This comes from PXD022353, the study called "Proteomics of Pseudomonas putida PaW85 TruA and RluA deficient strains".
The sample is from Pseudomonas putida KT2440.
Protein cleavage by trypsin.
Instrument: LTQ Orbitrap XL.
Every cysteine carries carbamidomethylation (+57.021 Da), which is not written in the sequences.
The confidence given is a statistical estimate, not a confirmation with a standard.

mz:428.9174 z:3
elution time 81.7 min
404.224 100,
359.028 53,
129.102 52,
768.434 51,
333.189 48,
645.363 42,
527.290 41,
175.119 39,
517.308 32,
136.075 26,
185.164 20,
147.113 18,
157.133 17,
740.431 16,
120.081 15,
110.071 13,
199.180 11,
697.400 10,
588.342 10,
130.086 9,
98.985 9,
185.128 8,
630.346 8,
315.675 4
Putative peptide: LREQIGALAGTR, 0.99
Modifications: none
Calculated monoisotopic mass: 1283.7310 Da
Mass error: -0.5 ppm
Intensity explained: 63%
Bond coverage: 7 of 11
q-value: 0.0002
From protein: HTH-type transcriptional regulatory protein TyrR (dctD-I, Q88R71)
Protein positions: 162-173
Protein's organism: Pseudomonas putida
Neutral mass: 1283.730 Da
Peak labels:
m/z 157.13: internal AL-CO
m/z 175.12: y1
m/z 185.13: internal AL
m/z 333.19: y3
m/z 404.22: y4
m/z 517.31: y5
m/z 527.29: b4
m/z 588.34: y6
m/z 645.36: y7
m/z 697.40: b6
m/z 740.43: y8-H2O
m/z 768.43: b7